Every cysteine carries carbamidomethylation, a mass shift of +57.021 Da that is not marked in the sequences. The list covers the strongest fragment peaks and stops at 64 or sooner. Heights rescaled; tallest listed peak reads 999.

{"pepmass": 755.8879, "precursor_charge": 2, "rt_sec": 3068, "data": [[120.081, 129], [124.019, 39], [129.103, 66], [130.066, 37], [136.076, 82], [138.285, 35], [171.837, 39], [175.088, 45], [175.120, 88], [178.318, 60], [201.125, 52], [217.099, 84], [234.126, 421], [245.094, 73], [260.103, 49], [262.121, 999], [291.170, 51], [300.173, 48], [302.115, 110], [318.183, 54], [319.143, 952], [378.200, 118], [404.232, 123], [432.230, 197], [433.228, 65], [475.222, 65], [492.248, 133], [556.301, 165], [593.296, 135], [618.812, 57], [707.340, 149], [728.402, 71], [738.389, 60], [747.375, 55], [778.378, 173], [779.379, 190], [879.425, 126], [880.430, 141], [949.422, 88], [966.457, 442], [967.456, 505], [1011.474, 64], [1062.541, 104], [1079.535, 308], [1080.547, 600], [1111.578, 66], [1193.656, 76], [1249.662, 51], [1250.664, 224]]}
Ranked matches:
#1 NFGIISTANTNSSGK - 99%
PTMs: none | Formula: C63H103N19O24 | Theoretical neutral mass: 1509.7423 Da | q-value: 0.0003 | Measured neutral mass: 1509.761 Da
Interpreted peaks:
y3: 291.170
y4: 378.200
y5: 492.248
y6: 593.296
y7: 707.340
y8: 778.378
y9: 879.425
y10: 966.457
y11: 1079.535
y13: 1249.662
b2: 262.121
b3: 319.143
b4: 432.230
y1-H2O: 129.103
y5-NH3: 475.222
y10-NH3: 949.422
b2-NH3: 245.094
b3-NH3: 302.115
a2: 234.126
a4: 404.232
prec-NH3²⁺: 747.375
int(IS): 201.125
int(FGI): 318.183
imm. F: 120.081
y9 iso1: 880.430
y10 iso1: 967.456

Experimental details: Proteins were subjected to digestion with trypsin. Acquired on Orbitrap Fusion Lumos with HCD.